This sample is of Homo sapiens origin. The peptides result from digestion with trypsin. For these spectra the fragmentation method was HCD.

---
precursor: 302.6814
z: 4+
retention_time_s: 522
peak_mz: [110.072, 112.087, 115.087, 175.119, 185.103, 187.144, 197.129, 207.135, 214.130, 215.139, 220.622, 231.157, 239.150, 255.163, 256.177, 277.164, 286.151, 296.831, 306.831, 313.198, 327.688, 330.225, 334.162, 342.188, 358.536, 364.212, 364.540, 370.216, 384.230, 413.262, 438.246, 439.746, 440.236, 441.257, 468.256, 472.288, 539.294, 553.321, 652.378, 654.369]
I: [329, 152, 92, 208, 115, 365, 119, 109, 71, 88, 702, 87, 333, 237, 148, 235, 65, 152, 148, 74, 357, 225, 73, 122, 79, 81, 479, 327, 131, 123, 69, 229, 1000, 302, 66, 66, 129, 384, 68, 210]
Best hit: VRGQLTLHQR (very high, 99%)
Mods: none
Formula: C51H90N20O14
Precursor mass error: +1.6 ppm
Intensity explained: 74%
Backbone bonds with an ion: 8 of 9
Protein's organism: Homo sapiens
Neutral mass: 1206.696 Da
Order not shown by the fragments: H8-Q9
Identified fragments: {"imm H": 110.072, "imm R-NH3": 112.087, "y1": 175.119, "LT-CO internal": 187.144, "LT-H2O internal": 197.129, "RG internal": 214.130, "LT internal": 215.139, "y3++": 220.622, "b2-NH3": 239.150, "b2": 256.177, "y4++": 277.164, "y2-NH3": 286.151, "b3": 313.198, "y5++": 327.688, "RGQ internal": 342.188, "y9+++": 370.216, "y6++": 384.230, "a4": 413.262, "y7-NH3++": 439.746, "y3": 440.236, "b4": 441.257, "y8-NH3++": 468.256, "y4": 553.321, "y5": 654.369}